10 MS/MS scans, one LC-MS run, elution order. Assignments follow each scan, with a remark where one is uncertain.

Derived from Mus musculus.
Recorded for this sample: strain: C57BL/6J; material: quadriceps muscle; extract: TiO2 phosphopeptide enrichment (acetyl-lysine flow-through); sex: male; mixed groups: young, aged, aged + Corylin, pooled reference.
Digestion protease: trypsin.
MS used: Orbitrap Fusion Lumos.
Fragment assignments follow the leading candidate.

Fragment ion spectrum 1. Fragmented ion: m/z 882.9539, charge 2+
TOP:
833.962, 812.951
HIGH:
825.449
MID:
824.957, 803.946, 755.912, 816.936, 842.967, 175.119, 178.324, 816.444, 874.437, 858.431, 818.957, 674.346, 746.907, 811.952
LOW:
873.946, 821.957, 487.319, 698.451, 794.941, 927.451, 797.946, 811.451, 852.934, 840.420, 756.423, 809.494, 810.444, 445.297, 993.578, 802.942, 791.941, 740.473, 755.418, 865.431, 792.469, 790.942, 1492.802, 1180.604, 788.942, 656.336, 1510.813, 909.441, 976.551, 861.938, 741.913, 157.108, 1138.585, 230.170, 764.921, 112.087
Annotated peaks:
112.087 → immonium R-NH3
157.108 → y1-H2O
175.119 → y1
230.170 → cleaved tag
487.319 → b2
656.336 → y6-H2O
674.346 → y6
740.473 → b4
746.907 → b12-H3PO4²⁺
809.494 → b5-H3PO4
833.962 → prec-H3PO4²⁺
840.420 → y8-H2O
858.431 → y8
873.946 → prec-H2O²⁺
874.437 → prec-NH3²⁺
927.451 → y9-H3PO4
993.578 → b7-H3PO4
1180.604 → y11-H3PO4
1492.802 → b12-H3PO4
First choice: (+229.16)-TRPRS(+79.97)PSPVSSER
How sure: 85%
Lower-ranked matches: (+229.16)-TRPRSPS(+79.97)PVSSER, 5%
Chemical formula: C67[13C]4H123N23[15N]O26P
Mass error: +2.8 ppm
Species: Mus musculus

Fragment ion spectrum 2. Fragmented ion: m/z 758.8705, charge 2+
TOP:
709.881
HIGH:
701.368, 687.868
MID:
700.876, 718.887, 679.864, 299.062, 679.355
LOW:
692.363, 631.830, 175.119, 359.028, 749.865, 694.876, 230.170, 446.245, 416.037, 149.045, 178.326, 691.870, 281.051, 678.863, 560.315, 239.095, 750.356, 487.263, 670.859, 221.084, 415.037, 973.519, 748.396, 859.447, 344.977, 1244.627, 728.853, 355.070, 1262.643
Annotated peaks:
175.119 → y1
230.170 → cleaved tag
446.245 → b2
487.263 → y9-H3PO4²⁺
560.315 → y5
709.881 → prec-H3PO4²⁺
748.396 → y7
749.865 → prec-H2O²⁺
750.356 → prec-NH3²⁺
859.447 → b6-H3PO4
973.519 → y9-H3PO4
1244.627 → b10-H3PO4
First choice: (+229.16)-SES(+79.97)RTSLGSQR
How sure: 85%
Chemical formula: C54[13C]4H103N19[15N]O25P
Mass error: +1.3 ppm
Species: Mus musculus

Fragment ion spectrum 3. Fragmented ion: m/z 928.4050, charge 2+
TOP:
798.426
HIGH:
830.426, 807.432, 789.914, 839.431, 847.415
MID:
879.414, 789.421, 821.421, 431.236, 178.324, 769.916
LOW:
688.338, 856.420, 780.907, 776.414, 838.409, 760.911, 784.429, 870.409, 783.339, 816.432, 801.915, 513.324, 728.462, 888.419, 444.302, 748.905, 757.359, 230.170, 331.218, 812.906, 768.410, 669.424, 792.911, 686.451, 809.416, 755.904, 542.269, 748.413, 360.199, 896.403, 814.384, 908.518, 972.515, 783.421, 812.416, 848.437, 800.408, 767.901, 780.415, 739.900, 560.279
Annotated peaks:
230.170 → cleaved tag
331.218 → b1
360.199 → y3
431.236 → y4
444.302 → b2
513.324 → b3-H3PO4
542.269 → y5-H2O
560.279 → y5
669.424 → b4-H3PO4
688.338 → y6
757.359 → y7-H3PO4
879.414 → prec-H3PO4²⁺
896.403 → prec-CH4SO²⁺
First choice: (+229.16)-TLS(+79.97)RSM(+15.99)S(+79.97)QEAQRG
How sure: 65%
Lower-ranked matches: (+229.16)-TLS(+79.97)RS(+79.97)M(+15.99)SQEAQRG, 20%; (+229.16)-TLSRS(+79.97)M(+15.99)S(+79.97)QEAQRG, 5%

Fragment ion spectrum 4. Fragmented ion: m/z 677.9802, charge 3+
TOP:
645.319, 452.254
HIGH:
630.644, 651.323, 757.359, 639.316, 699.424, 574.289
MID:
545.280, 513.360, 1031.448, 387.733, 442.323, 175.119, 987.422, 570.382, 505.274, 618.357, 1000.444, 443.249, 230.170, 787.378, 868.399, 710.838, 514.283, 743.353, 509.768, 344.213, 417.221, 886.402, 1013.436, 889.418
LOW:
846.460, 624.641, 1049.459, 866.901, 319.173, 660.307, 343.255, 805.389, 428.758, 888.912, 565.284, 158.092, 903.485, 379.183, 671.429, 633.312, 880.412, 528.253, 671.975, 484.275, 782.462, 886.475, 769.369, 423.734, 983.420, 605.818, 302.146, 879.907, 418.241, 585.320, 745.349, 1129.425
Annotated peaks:
158.092 → y1-NH3
175.119 → y1
230.170 → cleaved tag
302.146 → y3-NH3
319.173 → y3
344.213 → b1
387.733 → y7²⁺
418.241 → y4
443.249 → y8-H2O²⁺
452.254 → y8²⁺
505.274 → y5
509.768 → y9²⁺
514.283 → b3-H3PO4
565.284 → y10-H2O²⁺
574.289 → y10²⁺
585.320 → b4-H3PO4
618.357 → y6
645.319 → prec-H3PO4³⁺
671.975 → prec-H2O³⁺
710.838 → y13²⁺
745.349 → y14-H3PO4²⁺
787.378 → b6-H3PO4
880.412 → b15-H3PO4²⁺
886.475 → y8-NH3
1031.448 → b8-H3PO4
1129.425 → b8
First choice: (+229.16)-NTS(+79.97)ASDEDERLSVGSR
How sure: 90%
Chemical formula: C74[13C]4H132N24[15N]O36P
Mass error: +3.9 ppm
Probably mixed in: (+229.16)-LVAGEM(+15.99)GQNEPDQGGQR/3 at m/z 677.66, with y4 417.221, b2 442.323, b3 513.360, y5 545.280, b4 570.382, y6 660.307, b5 699.424, y7 757.359, b6 846.460, y8 886.402, b7 903.485, y9 1000.444

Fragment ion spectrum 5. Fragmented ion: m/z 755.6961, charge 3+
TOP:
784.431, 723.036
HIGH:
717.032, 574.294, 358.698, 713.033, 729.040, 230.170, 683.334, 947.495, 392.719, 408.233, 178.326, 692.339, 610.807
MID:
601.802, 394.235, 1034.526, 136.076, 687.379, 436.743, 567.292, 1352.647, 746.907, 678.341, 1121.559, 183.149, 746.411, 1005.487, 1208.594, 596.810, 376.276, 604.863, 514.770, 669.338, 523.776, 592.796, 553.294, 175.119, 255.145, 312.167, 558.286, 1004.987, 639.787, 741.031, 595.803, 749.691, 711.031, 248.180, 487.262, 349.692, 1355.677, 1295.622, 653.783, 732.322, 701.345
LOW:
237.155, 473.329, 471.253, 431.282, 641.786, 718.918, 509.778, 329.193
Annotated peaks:
136.076 → immonium Y
175.119 → y1
230.170 → cleaved tag
237.155 → b2²⁺
255.145 → y2-NH3
312.167 → y3-NH3
329.193 → y3
358.698 → b5-H3PO4²⁺
392.719 → y8²⁺
408.233 → b6-H3PO4²⁺
436.743 → b7-H3PO4²⁺
487.262 → y5
523.776 → b9-H3PO4²⁺
567.292 → b10-H3PO4²⁺
574.294 → y6
610.807 → b11-H3PO4²⁺
687.379 → y7
692.339 → b12-H3PO4²⁺
723.036 → prec-H3PO4³⁺
732.322 → b12-H2O²⁺
749.691 → prec-H2O³⁺
784.431 → y8
947.495 → y9
1034.526 → y10
1121.559 → y11
1208.594 → y12
1295.622 → y13
1352.647 → y14
First choice: (+229.16)-SRSSS(+79.97)VGSSSSYPISSAGPR
How sure: 45%
Lower-ranked matches: (+229.16)-SRSS(+79.97)SVGSSSSYPISSAGPR, 20%; (+229.16)-S(+79.97)RSSSVGSSSSYPISSAGPR, 20%; (+229.16)-SRS(+79.97)SSVGSSSSYPISSAGPR, 10%
Species: Mus musculus

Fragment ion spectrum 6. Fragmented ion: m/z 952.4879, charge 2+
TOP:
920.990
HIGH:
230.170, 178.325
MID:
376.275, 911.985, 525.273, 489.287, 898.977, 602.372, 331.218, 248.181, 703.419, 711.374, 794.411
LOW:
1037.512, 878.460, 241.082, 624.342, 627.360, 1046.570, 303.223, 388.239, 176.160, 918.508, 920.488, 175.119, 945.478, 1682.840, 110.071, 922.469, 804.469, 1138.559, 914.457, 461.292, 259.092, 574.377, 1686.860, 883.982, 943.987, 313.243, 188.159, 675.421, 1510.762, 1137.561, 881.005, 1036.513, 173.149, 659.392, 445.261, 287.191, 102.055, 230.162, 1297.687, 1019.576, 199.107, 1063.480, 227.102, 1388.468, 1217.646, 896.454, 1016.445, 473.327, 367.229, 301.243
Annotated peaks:
230.170 → cleaved tag
303.223 → a1
331.218 → b1
376.275 → y1
388.239 → b2
461.292 → a3
489.287 → b3
525.273 → y2
574.377 → a4
602.372 → b4
624.342 → y3
675.421 → a5
703.419 → b5
711.374 → y4
794.411 → y5-CH4SO
804.469 → b6
918.508 → b7
920.488 → prec-CH4SO²⁺
922.469 → y6-CH4SO
1036.513 → y7-CH4SO
1046.570 → b8
1137.561 → y8-CH4SO
1138.559 → y8-CH4SO isotope
First choice: (+229.16)-TGTLTTNQM(+15.99)SVC(+45.99)K(+229.16)
How sure: 99%
Chemical formula: C72[13C]8H140N18[15N]2O26S3
Mass error: -0.3 ppm
Species: Mus musculus

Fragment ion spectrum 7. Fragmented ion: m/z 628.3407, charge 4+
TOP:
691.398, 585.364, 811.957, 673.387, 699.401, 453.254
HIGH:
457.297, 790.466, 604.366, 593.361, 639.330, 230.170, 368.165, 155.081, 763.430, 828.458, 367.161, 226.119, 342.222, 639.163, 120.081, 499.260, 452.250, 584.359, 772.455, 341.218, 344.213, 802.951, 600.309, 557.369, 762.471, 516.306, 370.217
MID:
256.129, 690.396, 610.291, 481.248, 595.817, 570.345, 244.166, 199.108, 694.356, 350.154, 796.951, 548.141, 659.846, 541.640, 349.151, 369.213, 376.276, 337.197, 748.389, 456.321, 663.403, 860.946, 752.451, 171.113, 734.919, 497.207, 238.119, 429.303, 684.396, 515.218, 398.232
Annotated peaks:
120.081 → immonium F
155.081 → internal PG
171.113 → internal PT-CO
199.108 → internal PT
226.119 → internal PGA
230.170 → cleaved tag
344.213 → b1
429.303 → a2
457.297 → b2
499.260 → y11³⁺
570.345 → internal PDK(+229.16)
593.361 → y9-H3PO4²⁺
604.366 → b3
663.403 → a4
673.387 → b4-H2O
691.398 → b4
699.401 → y11-H3PO4²⁺
734.919 → y12-H3PO4²⁺
748.389 → y11²⁺
762.471 → a5
763.430 → y13-H3PO4²⁺
772.455 → b5-H2O
790.466 → b5
811.957 → y14-H3PO4²⁺
828.458 → y8-H3PO4
860.946 → y14²⁺
First choice: (+229.16)-NLFSVPGAPDK(+229.16)PTVS(+79.97)SVTR
How sure: 40%
Lower-ranked matches: (+229.16)-NLFSVPGAPDK(+229.16)PTVSS(+79.97)VTR, 30%; (+229.16)-NLFSVPGAPDK(+229.16)PTVSSVT(+79.97)R, 15%; (+229.16)-NLFSVPGAPDK(+229.16)PT(+79.97)VSSVTR, 10%
Species: Mus musculus

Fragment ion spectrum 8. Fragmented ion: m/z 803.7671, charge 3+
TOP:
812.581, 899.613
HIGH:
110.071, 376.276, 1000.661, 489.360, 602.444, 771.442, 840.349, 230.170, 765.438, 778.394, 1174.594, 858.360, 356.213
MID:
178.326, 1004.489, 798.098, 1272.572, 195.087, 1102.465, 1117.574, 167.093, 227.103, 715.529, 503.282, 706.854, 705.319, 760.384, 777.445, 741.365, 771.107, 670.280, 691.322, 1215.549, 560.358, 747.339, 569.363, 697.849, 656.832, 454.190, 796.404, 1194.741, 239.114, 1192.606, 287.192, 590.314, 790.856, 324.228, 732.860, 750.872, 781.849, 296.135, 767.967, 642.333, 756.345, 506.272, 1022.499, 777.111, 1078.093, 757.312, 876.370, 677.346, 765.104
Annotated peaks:
110.071 → immonium H
167.093 → internal GH-CO
195.087 → internal GH
227.103 → internal PE
230.170 → cleaved tag
239.114 → internal HT
287.192 → b1
296.135 → internal GHT
324.228 → internal PLL
356.213 → b2-H3PO4
376.276 → y1
454.190 → b2
489.360 → y2
503.282 → b3-H3PO4
560.358 → y8-H2O²⁺
569.363 → y8²⁺
590.314 → b4-H3PO4
602.444 → y3
670.280 → b4-H2O
677.346 → b5-H3PO4
705.319 → b11²⁺
706.854 → b12-H3PO4²⁺
715.529 → y4
757.312 → b5-H2O
771.107 → prec-H3PO4³⁺
778.394 → b6-H3PO4
798.098 → prec-NH3³⁺
812.581 → y5
858.360 → b6-H2O
876.370 → b6
899.613 → y6
1000.661 → y7
1004.489 → b8-H3PO4
1102.465 → b8
1117.574 → b9-H3PO4
1174.594 → b10-H3PO4
1194.741 → y9
1215.549 → b9
1272.572 → b10
First choice: (+229.16)-GS(+79.97)FSSTPELGHTSPLLLK(+229.16)
How sure: 99%
Chemical formula: C100[13C]8H176N23[15N]2O34P
Mass error: +1.5 ppm
Species: Mus musculus

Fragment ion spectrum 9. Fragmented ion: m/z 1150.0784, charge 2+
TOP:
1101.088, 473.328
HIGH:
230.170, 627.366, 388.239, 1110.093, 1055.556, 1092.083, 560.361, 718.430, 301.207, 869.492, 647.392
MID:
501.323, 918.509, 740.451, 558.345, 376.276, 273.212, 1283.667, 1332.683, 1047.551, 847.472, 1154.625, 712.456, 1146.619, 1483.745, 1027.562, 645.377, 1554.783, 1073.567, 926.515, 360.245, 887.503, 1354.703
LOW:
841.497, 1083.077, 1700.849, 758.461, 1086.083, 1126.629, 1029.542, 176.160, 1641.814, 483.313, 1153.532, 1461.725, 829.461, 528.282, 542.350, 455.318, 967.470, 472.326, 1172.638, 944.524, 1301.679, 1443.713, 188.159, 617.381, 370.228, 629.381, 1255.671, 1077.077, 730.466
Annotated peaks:
230.170 → cleaved tag
273.212 → a1
301.207 → b1
360.245 → a2
370.228 → b2-H2O
376.276 → y1
388.239 → b2
455.318 → y2-H2O
473.328 → y2
483.313 → b3-H2O
501.323 → b3
542.350 → y3-H2O
558.345 → b4
560.361 → y3
627.366 → b5-H3PO4
629.381 → y4-H2O
647.392 → y4
718.430 → y5
740.451 → b6-H3PO4
829.461 → y6-H2O
847.472 → y6
869.492 → b7-H3PO4
918.509 → y7
926.515 → b8-H3PO4
967.470 → b7
1029.542 → y8-H2O
1047.551 → y8
1055.556 → b9-H3PO4
1101.088 → prec-H3PO4²⁺
1146.619 → y9
1153.532 → b9
1154.625 → b10-H3PO4
1283.667 → b11-H3PO4
1332.683 → y11
1354.703 → b12-H3PO4
1443.713 → y12-H2O
1461.725 → y12
1483.745 → b13-H3PO4
1554.783 → b14-H3PO4
1641.814 → b15-H3PO4
1700.849 → y15-H3PO4
First choice: (+229.16)-ASLGS(+79.97)LEGEVEAEASSPK(+229.16)
How sure: 99%
Chemical formula: C89[13C]8H162N21[15N]2O38P
Mass error: +1.1 ppm
Species: Mus musculus

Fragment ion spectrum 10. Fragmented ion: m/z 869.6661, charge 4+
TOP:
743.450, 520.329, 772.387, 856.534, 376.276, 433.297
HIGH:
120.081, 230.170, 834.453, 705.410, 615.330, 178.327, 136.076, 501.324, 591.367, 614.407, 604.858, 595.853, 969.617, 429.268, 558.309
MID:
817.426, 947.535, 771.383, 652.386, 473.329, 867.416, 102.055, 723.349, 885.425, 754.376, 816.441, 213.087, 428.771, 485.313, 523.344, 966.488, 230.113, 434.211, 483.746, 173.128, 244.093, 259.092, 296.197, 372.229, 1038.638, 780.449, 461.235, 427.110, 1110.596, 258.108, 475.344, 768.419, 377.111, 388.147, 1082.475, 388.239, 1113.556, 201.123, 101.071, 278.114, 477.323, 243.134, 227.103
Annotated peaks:
101.071 → immonium Q
102.055 → immonium E
136.076 → immonium Y
173.128 → internal TV-CO
201.123 → internal TV
230.170 → cleaved tag
243.134 → internal LE
244.093 → internal EN
278.114 → internal YN
376.276 → y1
388.147 → internal DSGQ
388.239 → b2
427.110 → internal YNC(+45.99)
433.297 → y2
473.329 → a3
501.324 → b3
520.329 → y3
591.367 → y4
614.407 → b4
705.410 → y5
743.450 → b5
816.441 → y6-H2O
817.426 → y6-NH3
834.453 → y6
856.534 → b6
947.535 → y7
969.617 → b7
1038.638 → b8-H3PO4
1110.596 → y8
First choice: (+229.16)-SAILEILS(+79.97)STVEDSGQYNC(+45.99)YIENASGK(+229.16)
How sure: 35%
Lower-ranked matches: (+229.16)-SAILEILSS(+79.97)TVEDSGQYNC(+45.99)YIENASGK(+229.16), 30%; (+229.16)-SAILEILSST(+79.97)VEDSGQYNC(+45.99)YIENASGK(+229.16), 15%; (+229.16)-SAILEILSSTVEDSGQY(+79.97)NC(+45.99)YIENASGK(+229.16), 10%
Species: Mus musculus